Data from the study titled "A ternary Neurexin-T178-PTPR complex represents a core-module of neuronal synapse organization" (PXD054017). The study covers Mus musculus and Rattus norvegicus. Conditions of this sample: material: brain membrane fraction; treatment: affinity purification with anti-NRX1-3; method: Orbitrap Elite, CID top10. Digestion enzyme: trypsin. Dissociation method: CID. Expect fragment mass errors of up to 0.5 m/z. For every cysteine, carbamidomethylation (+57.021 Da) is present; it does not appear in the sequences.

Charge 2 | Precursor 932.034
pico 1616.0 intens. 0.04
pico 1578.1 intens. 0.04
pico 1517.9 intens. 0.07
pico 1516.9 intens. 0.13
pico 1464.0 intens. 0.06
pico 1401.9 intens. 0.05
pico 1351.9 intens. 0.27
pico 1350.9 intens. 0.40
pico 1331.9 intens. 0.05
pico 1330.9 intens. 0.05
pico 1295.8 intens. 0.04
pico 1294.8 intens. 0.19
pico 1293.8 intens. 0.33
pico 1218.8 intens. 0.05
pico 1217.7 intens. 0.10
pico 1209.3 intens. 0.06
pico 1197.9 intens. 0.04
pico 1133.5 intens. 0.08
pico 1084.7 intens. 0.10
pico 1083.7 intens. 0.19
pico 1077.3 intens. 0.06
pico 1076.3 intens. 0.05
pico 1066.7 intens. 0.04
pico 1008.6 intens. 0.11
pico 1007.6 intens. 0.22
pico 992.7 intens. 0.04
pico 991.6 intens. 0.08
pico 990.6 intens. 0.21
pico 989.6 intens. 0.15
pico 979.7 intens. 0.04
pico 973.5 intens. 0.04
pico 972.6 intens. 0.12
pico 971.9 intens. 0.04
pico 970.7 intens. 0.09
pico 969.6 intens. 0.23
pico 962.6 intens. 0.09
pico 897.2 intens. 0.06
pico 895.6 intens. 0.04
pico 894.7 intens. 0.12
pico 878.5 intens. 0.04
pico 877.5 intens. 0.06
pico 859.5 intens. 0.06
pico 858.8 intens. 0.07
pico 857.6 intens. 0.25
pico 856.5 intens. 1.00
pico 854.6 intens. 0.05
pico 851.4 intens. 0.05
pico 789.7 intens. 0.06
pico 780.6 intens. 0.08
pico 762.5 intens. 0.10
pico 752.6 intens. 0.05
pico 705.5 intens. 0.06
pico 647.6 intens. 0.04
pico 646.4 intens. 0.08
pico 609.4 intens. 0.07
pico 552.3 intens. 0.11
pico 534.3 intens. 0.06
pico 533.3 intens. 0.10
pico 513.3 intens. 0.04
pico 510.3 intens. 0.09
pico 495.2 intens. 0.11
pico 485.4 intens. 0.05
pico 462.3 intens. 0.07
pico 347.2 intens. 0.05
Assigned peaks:
856.5,y8
1350.9,y13
1293.8,y12
1351.9,y13 M+1
857.6,y8 M+1
969.6,y9
1007.6,b10
990.6,b10-NH3
1083.7,y10
1294.8,y12 M+1
989.6,b10-H2O
1516.9,b15
894.7,b9
1008.6,b10 M+1
552.3,b6-H2O
495.2,b5-H2O
1084.7,y10 M+1
1217.7,b12
533.3,y5
762.5,b8-H2O
970.7,y9 M+1
780.6,b8
991.6,b10-NH3 M+1
646.4,y6
1517.9,b15 M+1
462.3,y4
609.4,b12^2+
877.5,b9-NH3
789.7,y16^2+
1464.0,y14
1218.8,b12 M+1
1330.9,b13
1401.9,b14
347.2,y3
1331.9,b13 M+1
878.5,b9-NH3 M+1
513.3,b5
1066.7,y10-NH3
1616.0,b16
979.7,a10
895.6,b9 M+1
1578.1,y16
Call: (fo)-KEGGLGPLNIPLLADVTK
Estimated confidence: 55%
Competing matches: K(fo)EGGLGPLNIPLLADVTK (prob. 30%)
Neutral mass: 1862.053 Da